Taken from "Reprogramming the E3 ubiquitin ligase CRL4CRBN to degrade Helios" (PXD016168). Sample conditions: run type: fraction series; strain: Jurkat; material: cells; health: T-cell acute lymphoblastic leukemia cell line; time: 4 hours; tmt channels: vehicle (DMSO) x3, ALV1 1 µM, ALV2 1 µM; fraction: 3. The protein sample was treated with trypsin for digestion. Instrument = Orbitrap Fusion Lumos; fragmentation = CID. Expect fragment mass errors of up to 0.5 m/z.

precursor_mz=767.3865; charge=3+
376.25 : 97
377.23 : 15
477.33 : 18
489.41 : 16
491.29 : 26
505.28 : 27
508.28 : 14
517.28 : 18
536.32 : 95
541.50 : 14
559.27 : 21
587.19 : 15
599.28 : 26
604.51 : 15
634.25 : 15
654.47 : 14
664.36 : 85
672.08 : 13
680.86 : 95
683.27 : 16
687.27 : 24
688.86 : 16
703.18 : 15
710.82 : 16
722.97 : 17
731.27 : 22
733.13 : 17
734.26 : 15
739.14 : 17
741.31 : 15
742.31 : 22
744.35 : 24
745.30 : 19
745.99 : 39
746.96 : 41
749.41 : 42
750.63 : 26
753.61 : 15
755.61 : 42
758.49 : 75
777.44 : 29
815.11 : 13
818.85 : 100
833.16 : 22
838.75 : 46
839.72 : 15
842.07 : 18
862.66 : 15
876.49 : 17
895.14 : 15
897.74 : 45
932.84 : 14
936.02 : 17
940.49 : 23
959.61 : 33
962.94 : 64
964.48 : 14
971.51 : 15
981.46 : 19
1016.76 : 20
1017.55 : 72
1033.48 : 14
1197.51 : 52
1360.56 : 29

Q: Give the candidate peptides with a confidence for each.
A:
1) [+229.1629]-NTLEMYTDYYLQC[+57.0215]K[+229.1629] (0.99)

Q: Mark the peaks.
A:
376.25	y1
377.23	y1 M+1
536.32	y2
599.28	b8++
664.36	y3
680.86	b9++
687.27	b4
742.31	y9++
777.44	y4
818.85	b11++
940.49	y5
962.94	b13++
964.48	b6-NH3
981.46	b6
1197.51	b8
1360.56	b9

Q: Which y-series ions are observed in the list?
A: y1, y2, y3, y4, y5 and y9.

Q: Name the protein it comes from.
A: Sorting nexin-14 (SNX14, Q9Y5W7), residues 821 to 834.